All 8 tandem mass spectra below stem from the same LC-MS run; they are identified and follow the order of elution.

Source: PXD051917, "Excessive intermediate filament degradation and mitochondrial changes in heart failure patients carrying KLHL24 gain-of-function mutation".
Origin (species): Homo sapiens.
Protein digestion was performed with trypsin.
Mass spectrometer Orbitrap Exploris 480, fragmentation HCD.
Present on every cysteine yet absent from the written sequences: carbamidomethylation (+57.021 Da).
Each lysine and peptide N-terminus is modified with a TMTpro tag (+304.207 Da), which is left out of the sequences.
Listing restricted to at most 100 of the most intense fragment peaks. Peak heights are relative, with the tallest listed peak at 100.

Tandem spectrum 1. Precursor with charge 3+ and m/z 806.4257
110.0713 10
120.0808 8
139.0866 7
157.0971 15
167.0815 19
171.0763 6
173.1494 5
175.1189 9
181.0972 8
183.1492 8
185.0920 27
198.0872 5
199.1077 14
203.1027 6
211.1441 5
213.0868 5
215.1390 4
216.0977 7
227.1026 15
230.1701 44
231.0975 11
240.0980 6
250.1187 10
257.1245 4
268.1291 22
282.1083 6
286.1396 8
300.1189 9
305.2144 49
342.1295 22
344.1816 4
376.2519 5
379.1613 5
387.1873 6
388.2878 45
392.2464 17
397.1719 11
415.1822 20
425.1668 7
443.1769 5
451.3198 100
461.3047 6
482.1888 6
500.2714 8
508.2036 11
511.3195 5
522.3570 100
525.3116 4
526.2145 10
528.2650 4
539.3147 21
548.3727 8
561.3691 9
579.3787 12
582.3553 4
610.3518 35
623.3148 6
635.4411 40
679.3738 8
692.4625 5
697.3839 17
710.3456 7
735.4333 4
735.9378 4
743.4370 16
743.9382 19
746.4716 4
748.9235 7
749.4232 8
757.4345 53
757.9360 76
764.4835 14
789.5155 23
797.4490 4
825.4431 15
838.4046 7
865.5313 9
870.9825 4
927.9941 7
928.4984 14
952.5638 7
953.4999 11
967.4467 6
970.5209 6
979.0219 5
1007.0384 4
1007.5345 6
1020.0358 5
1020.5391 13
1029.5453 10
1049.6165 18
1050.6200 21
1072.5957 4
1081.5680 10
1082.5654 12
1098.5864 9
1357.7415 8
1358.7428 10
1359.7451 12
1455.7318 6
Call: GCTSQEGGTTPTFPIQK (confidence 0.90)
Mods: only the fixed ones
Molecular formula: C92[13C]14H171N23[15N]4O34S
Peak labels: 120.08 immonium F, 305.21 cleaved tag, 451.32 y1, 561.37 y2-H2O, 579.38 y2, 623.31 b3, 692.46 y3, 710.35 b4, 789.52 y4, 838.40 b5, 967.45 b6

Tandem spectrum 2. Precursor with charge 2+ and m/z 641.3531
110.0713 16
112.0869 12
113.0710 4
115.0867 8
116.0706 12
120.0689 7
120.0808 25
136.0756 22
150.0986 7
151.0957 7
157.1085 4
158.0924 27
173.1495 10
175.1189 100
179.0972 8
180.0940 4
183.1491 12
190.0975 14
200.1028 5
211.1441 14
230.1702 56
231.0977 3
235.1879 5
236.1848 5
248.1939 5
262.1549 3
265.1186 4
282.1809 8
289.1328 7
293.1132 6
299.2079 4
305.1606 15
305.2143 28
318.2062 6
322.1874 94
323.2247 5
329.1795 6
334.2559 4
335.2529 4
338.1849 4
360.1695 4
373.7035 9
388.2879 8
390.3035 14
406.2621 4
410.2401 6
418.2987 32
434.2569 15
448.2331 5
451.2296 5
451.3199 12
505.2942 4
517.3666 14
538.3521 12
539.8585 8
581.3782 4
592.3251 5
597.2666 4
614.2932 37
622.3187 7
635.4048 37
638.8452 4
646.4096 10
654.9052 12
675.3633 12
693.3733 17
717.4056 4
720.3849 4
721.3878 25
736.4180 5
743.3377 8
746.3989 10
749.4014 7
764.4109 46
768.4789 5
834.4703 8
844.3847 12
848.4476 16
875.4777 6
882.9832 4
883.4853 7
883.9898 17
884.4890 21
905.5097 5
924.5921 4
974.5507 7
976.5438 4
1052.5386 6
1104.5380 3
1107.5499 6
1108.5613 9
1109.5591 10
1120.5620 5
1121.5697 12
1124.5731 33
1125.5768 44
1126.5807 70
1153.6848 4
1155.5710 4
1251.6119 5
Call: EMGVIAAMR (confidence 0.99)
Mods: only the fixed ones
Molecular formula: C48[13C]7H97N13[15N]2O15S2
Peak labels: 112.09 immonium R-NH3, 157.11 y1-H2O, 158.09 y1-NH3, 175.12 y1, 289.13 y2-NH3, 305.21 cleaved tag, 360.17 y3-NH3, 406.26 a1, 434.26 b1, 448.23 y4, 622.32 b3, 717.41 y7, 721.39 b4, 834.47 b5, 848.45 y8, 905.51 b6, 976.54 b7
Probable second peptide in the scan: EASTAPLAQIPSK/3 at m/z 641.05, with 451.32 y1, 505.29 b2, 538.35 y2, 592.33 b3, 635.40 y3, 693.37 b4, 764.41 b5, 974.55 b7

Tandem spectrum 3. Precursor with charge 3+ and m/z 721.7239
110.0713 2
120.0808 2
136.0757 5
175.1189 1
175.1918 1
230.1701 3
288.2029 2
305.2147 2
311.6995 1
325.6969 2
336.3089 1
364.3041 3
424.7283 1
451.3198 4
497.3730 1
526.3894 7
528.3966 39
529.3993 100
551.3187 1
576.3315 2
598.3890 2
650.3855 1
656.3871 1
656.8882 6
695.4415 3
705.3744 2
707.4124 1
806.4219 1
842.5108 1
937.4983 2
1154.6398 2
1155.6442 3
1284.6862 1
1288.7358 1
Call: AAEETTSNNVFPFK (confidence 0.90)
Mods: only the fixed ones
Molecular formula: C85[13C]14H153N19[15N]4O30
Peak labels: 120.08 immonium F, 305.21 cleaved tag, 451.32 y1, 576.33 b3, 598.39 y2, 695.44 y3, 705.37 b4, 806.42 b5, 842.51 y4

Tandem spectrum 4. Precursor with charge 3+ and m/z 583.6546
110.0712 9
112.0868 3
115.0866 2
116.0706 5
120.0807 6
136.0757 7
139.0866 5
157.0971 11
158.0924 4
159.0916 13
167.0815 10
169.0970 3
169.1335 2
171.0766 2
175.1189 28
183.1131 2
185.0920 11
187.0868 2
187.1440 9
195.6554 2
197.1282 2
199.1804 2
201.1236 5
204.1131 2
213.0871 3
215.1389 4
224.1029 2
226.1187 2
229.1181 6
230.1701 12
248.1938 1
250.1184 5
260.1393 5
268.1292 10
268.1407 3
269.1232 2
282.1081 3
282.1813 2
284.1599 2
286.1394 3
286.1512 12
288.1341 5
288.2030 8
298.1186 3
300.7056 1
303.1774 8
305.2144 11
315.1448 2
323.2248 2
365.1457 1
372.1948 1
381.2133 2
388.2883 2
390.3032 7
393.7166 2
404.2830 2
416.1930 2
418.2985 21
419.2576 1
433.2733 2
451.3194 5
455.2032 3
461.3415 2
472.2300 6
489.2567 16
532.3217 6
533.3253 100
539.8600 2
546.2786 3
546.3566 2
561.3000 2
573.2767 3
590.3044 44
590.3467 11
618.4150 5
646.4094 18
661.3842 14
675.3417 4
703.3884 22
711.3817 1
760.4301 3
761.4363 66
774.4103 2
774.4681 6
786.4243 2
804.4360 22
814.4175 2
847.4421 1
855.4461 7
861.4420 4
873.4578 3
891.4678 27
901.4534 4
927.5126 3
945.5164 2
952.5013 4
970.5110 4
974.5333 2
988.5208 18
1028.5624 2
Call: LDIDPSTITWQR (confidence 0.99)
Mods: only the fixed ones
Molecular formula: C72[13C]7H126N18[15N]2O24
Peak labels: 112.09 immonium R-NH3, 157.10 int. PS-CO, 158.09 y1-NH3, 159.09 immonium W, 167.08 int. PS-H2O, 175.12 y1, 185.09 int. PS, 187.14 int. TI-CO, 197.13 int. TI-H2O, 201.12 int. DI-CO, 213.09 int. DP, 215.14 int. TI, 229.12 int. DI, 260.14 int. TW-CO, 268.13 int. PST-H2O, 286.14 int. PST, 286.15 y2-NH3, 288.13 int. TW, 303.18 y2, 305.21 cleaved tag, 315.14 int. WQ, 390.30 a1, 393.72 y6-H2O^2, 416.19 int. TWQ, 418.30 b1, 472.23 y3-NH3, 489.26 y3, 533.33 b2, 573.28 y4-NH3, 590.30 y4, 618.42 a3, 646.41 b3, 703.39 y5, 761.44 b4, 786.42 y6-H2O, 804.44 y6, 873.46 y7-H2O, 891.47 y7, 927.51 b6-H2O, 945.52 b6, 970.51 y8-H2O, 988.52 y8, 1028.56 b7-H2O

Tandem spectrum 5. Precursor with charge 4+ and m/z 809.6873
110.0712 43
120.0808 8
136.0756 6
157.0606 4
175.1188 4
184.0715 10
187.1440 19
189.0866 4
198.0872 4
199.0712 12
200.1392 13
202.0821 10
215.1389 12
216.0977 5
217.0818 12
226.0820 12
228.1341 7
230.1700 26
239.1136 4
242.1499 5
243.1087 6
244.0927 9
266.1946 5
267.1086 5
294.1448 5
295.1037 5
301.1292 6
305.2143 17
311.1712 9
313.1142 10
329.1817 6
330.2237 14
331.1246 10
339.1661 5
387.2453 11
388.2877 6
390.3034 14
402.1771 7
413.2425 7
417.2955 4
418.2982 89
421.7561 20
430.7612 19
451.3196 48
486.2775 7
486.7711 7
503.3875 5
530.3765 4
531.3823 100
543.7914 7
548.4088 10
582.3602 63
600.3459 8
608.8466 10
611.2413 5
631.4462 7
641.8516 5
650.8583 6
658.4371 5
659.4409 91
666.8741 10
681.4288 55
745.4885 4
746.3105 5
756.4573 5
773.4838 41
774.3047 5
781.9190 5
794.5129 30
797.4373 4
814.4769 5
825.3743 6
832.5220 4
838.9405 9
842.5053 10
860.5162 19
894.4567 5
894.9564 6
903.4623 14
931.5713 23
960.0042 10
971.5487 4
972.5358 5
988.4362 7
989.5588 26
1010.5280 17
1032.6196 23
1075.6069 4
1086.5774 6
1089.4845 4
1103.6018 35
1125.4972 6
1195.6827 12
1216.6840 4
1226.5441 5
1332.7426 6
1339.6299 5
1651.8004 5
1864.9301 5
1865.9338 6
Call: LLQNSENITIENTEHYTHLVMK (confidence 0.99)
Mods: only the fixed ones
Molecular formula: C130[13C]14H233N33[15N]4O44S
Peak labels: 110.07 immonium H, 136.08 immonium Y, 184.07 int. NS-H2O, 187.14 int. IT-CO, 189.09 int. SE-CO, 198.09 int. NT-H2O, 199.07 int. SE-H2O, 200.14 int. NI-CO, 202.08 int. NS, 215.14 int. IT, 216.10 int. NT, 217.08 int. SE, 226.08 int. EN-H2O, 228.13 int. NI, 239.11 int. TH, 242.15 int. LQ, 243.11 int. QN, 244.09 int. EN, 267.11 int. EH, 301.13 int. HY, 305.21 cleaved tag, 311.17 int. NIT-H2O, 313.11 int. NSE-H2O, 329.18 int. NIT, 331.12 int. NSE, 390.30 a1, 402.18 int. HYT, 418.30 b1, 451.32 y1, 503.39 a2, 531.38 b2, 582.36 y2, 631.45 a3, 659.44 b3, 666.87 y8^2, 681.43 y3, 745.49 a4, 756.46 b4-NH3, 773.48 b4, 781.92 y10^2, 794.51 y4, 832.52 a5, 838.94 y11^2, 842.51 b5-H2O, 860.52 b5, 894.46 y12-H2O^2, 894.96 y12-NH3^2, 903.46 y12^2, 931.57 y5, 960.00 y13^2, 971.55 b6-H2O, 972.54 b6-NH3, 989.56 b6, 1010.53 y14^2, 1032.62 y6, 1075.61 a7, 1086.58 b7-NH3, 1103.60 b7, 1195.68 y7, 1216.68 b8, 1332.74 y8

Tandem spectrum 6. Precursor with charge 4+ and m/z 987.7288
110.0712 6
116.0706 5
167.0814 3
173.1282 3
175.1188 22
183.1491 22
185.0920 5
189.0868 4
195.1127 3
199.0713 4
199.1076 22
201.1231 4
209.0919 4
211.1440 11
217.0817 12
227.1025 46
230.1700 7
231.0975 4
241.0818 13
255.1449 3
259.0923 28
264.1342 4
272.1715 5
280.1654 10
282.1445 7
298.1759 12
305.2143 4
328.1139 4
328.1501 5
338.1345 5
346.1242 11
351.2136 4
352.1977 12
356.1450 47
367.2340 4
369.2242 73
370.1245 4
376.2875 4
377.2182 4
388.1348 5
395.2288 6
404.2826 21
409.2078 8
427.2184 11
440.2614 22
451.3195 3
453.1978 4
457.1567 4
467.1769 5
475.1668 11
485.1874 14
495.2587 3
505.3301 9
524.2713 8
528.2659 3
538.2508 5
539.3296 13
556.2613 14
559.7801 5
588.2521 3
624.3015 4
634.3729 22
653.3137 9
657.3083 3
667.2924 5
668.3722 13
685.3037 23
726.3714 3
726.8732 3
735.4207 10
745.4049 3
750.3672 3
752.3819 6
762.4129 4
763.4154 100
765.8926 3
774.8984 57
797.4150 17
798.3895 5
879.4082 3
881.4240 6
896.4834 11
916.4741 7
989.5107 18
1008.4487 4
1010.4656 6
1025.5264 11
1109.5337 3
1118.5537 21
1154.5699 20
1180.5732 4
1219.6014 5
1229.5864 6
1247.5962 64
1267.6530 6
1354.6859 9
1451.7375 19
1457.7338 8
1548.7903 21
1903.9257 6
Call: VTEEPEEEPISEEEIPEEPPSIEEVEEVAPPR (confidence 0.99)
Mods: only the fixed ones
Molecular formula: C165[13C]7H268N36[15N]2O67
Peak labels: 167.08 int. PS-H2O, 173.13 int. IS-CO, 175.12 y1, 183.15 int. PI-CO, 185.09 int. PS, 189.09 int. SE-CO, 195.11 int. PP, 199.07 int. SE-H2O, 199.11 int. EP-CO, 201.12 int. IS, 209.09 int. EP-H2O, 211.14 int. PI, 217.08 int. SE, 227.10 int. EP, 231.10 int. TE, 241.08 int. EE-H2O, 255.14 y2-NH3, 259.09 int. EE, 264.13 int. PPS-H2O, 272.17 y2, 280.17 int. PIS-H2O, 282.14 int. PPS, 298.18 int. PIS, 305.21 cleaved tag, 328.11 int. SEE-H2O, 338.13 int. EEP-H2O, 346.12 int. SEE, 351.21 y3-H2O, 352.20 y3-NH3, 356.15 int. EEP, 369.22 y3, 370.12 int. EEE-H2O, 376.29 a1, 388.13 int. EEE, 395.23 int. PPSI, 404.28 b1, 427.22 int. EPIS, 440.26 y4, 453.20 int. PEEP, 475.17 int. SEEE, 485.19 int. EEPE, 505.33 b2, 524.27 int. PPSIE, 539.33 y5, 556.26 int. PISEE, 634.37 b3, 653.31 int. PPSIEE, 668.37 y6, 685.30 int. PISEEE, 726.37 y13^2, 726.87 y13^2 iso1, 735.42 a4, 745.40 b4-H2O, 763.42 b4, 765.89 y14-H2O^2, 774.90 y14^2, 797.42 y7, 896.48 y8, 989.51 b6, 1025.53 y9, 1118.55 b7, 1154.57 y10, 1219.60 a8, 1229.59 b8-H2O, 1247.60 b8, 1267.65 y11, 1354.69 y12, 1451.74 y13, 1457.73 b10, 1548.79 y14, 1903.93 y17

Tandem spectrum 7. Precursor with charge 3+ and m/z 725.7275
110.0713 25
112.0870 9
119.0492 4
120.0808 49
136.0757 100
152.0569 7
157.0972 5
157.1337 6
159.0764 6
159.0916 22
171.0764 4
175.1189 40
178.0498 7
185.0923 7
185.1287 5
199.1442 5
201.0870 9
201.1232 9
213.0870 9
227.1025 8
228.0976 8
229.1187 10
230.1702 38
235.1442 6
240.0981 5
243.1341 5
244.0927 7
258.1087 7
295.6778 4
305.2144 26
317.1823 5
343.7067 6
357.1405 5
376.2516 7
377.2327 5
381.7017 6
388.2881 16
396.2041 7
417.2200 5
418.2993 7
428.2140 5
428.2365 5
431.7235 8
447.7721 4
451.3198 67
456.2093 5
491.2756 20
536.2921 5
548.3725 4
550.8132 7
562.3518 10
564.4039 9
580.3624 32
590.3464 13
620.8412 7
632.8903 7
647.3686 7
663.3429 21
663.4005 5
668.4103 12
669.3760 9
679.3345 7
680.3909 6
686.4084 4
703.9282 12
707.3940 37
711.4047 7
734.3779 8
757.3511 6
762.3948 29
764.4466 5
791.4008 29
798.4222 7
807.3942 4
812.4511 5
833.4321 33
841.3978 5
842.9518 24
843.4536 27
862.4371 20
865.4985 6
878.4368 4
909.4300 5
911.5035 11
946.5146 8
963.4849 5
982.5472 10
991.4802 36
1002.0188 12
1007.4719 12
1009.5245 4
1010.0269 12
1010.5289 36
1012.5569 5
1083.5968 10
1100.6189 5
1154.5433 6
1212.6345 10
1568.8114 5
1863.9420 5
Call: ADVGDALETALEQLNRR (confidence 0.99)
Mods: only the fixed ones
Molecular formula: C85[13C]7H156N26[15N]2O32
Peak labels: 112.09 immonium R-NH3, 175.12 y1, 244.09 int. GDA, 305.21 cleaved tag, 343.71 y5^2, 376.25 b1, 428.24 y3-NH3, 491.28 b2, 550.81 y9^2, 562.35 a3, 590.35 b3, 647.37 b4, 669.38 y5-NH3, 686.41 y5, 707.39 y12^2, 762.39 b5, 798.42 y6-NH3, 833.43 b6, 842.95 y15^2, 843.45 y15^2 iso1, 911.50 y7-NH3, 946.51 b7, 982.55 y8-NH3, 1083.60 y9-NH3, 1100.62 y9, 1212.63 y10-NH3, 1568.81 y14-NH3

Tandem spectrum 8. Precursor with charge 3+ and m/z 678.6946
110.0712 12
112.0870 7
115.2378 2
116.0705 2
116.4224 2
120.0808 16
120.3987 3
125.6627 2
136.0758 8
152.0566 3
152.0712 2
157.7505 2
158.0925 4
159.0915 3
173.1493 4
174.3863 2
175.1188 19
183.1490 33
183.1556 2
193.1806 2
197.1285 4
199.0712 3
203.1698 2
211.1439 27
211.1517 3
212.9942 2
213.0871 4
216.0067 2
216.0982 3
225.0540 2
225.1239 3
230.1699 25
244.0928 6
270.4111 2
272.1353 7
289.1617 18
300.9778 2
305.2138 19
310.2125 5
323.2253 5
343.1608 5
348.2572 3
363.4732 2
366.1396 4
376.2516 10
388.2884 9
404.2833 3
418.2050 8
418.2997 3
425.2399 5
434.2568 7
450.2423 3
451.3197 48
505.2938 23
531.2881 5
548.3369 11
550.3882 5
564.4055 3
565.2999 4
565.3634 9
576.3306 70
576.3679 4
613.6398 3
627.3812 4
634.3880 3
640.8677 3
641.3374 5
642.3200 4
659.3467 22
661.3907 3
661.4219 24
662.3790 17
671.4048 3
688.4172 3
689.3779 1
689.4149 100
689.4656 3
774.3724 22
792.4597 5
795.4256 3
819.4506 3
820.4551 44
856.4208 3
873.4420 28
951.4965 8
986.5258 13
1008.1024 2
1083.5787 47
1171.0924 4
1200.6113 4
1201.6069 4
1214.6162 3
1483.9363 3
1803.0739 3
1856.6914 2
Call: AEALMMPLVDQLENR (confidence 0.99)
Mods: only the fixed ones
Molecular formula: C81[13C]7H149N21[15N]2O27S2
Peak labels: 112.09 immonium R-NH3, 158.09 y1-NH3, 175.12 y1, 183.15 int. PL-CO, 211.14 int. PL, 216.10 int. DQ-CO, 244.09 int. DQ, 272.14 y2-NH3, 289.16 y2, 305.21 cleaved tag, 310.21 int. PLV, 343.16 int. VDQ, 348.26 a1, 376.25 b1, 418.21 y3, 425.24 int. PLVD, 505.29 b2, 531.29 y4, 548.34 a3, 576.33 b3, 641.34 y5-H2O, 642.32 y5-NH3, 659.35 y5, 661.42 a4, 671.40 b4-H2O, 689.41 b4, 774.37 y6, 792.46 a5, 820.46 b5, 856.42 y7-NH3, 873.44 y7, 951.50 b6, 986.53 y8, 1083.58 y9, 1214.62 y10